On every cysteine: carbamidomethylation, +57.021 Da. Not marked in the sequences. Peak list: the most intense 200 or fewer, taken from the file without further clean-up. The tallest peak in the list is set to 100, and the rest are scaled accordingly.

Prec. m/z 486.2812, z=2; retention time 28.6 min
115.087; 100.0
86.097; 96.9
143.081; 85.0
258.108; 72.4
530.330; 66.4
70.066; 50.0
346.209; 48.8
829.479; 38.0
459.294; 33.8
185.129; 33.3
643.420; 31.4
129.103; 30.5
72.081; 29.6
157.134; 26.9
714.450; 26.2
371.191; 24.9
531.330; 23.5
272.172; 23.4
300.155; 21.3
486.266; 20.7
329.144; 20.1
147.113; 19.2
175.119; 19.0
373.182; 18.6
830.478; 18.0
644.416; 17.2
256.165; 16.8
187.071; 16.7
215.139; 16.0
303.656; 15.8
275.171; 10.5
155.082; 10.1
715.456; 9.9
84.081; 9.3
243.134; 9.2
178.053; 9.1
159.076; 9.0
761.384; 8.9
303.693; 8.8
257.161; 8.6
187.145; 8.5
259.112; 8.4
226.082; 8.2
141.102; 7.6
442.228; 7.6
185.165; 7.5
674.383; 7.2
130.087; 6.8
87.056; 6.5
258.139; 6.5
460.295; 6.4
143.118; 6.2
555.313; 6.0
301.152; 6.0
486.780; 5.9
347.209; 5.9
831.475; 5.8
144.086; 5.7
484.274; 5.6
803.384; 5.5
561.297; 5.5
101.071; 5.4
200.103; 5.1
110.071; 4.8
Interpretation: AADAIELLR, very likely
Mass error: +3.2 ppm
Bond coverage: 5 of 8
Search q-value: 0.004
Measured neutral mass: 970.548 Da
Fragment matches:
a2	115.087
immonium L/I	86.097
b2	143.081
b3	258.108
y4	530.330
y7	829.479
AI internal	185.129
y5	643.420
AI-CO internal	157.134
y6	714.450
ADAI internal	371.191
y4 iso1	531.330
DAI internal	300.155
b4	329.144
y1	175.119
y7 iso1	830.478
AD internal	187.071
IE-CO internal	215.139
y6 iso1	715.456
IE internal	243.134
AD-CO internal	159.076
b3 iso1	259.112
b5	442.228
a4	301.152
y7 iso2	831.475
b2 iso1	144.086

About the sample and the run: This sample is of Burkholderia sp. H5.7(2011) origin. Two Burkholderia strains isolated from uranium-contaminated soil were grown in microcosms with or without uranyl nitrate to study how they cope with uranium stress. Cell proteomes from treated and untreated cultures at day 1, the time of maximum uranium depletion, were compared by label-free shotgun proteomics alongside genome sequencing. Conditions of this sample: strain: SRS-46; genome: SAMN08567954; material: cells; treatment: untreated (no uranium); dose: 0 µM uranium; time: 1 day; medium: 4 M medium with 0.04% yeast extract. Proteolysis was carried out with trypsin. Which instrument? Q Exactive.